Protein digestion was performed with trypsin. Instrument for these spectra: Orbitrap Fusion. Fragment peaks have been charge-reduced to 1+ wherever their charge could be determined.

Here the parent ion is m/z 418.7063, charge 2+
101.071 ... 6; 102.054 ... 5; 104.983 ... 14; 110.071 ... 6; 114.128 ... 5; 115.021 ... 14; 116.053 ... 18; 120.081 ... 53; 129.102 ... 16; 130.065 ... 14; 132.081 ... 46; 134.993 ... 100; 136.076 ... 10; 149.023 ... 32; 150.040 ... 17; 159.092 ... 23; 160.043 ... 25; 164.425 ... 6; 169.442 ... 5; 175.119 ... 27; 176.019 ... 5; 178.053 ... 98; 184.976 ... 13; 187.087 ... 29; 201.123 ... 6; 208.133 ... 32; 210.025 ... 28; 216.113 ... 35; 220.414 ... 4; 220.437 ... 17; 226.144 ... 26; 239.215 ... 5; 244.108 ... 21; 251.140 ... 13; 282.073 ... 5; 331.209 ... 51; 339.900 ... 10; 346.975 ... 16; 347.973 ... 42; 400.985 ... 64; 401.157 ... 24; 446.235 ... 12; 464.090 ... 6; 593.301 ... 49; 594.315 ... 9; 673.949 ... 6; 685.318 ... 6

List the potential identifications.
GWFDGVR
Est. probability: 90%
Runners-up: nothing close

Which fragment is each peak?
mz,ion
120.081,imm. F
331.209,y3
593.301,y5
216.113,a2
175.119,y1
159.092,imm. W
244.108,b2
446.235,y4

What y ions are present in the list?
y1, y3, y4 and y5.

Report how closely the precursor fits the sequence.
+0.4 ppm, based on a calculated m/z of 418.7061.